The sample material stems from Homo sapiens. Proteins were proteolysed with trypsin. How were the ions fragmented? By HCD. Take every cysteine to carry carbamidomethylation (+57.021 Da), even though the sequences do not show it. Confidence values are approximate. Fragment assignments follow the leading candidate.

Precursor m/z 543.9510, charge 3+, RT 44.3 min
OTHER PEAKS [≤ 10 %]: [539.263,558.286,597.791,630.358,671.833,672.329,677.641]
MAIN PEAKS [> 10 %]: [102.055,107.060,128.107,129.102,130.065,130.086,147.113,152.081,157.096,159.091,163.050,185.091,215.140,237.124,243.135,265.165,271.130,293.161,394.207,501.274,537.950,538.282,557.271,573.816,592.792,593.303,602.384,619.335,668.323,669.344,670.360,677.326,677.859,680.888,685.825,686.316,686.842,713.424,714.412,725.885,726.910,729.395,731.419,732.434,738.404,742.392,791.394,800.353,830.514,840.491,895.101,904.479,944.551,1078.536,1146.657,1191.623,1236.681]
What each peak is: y1 147.113 | y4 602.384 | y5 731.419 | y10 2+ 669.344 | y11 2+ 725.885 | b2 293.161 | b3 394.207 | b4 557.271 | b5 686.316 | b6 800.353 | b9 2+ 592.792 | b10 2+ 685.825 | y1-H2O 129.102 | y1-NH3 130.086 | b4-H2O 539.263 | b10-NH3 2+ 677.326 | a1 152.081 | a2 265.165 | precursor-H2O 3+ 537.950 | precursor-NH3 3+ 538.282 | internal LT 215.140 | E immonium 102.055 | W immonium 159.091
Interpretation: (ac)-HLTYENVERWLK (secure, 99%)
Modified residues: acetylation on the N-terminus; Theoretical neutral mass: 1628.8311 Da; Error: +0.0 ppm; Share of listed intensity explained: 57%; Cleavages seen: 11 of 11; Measured neutral mass: 1628.831 Da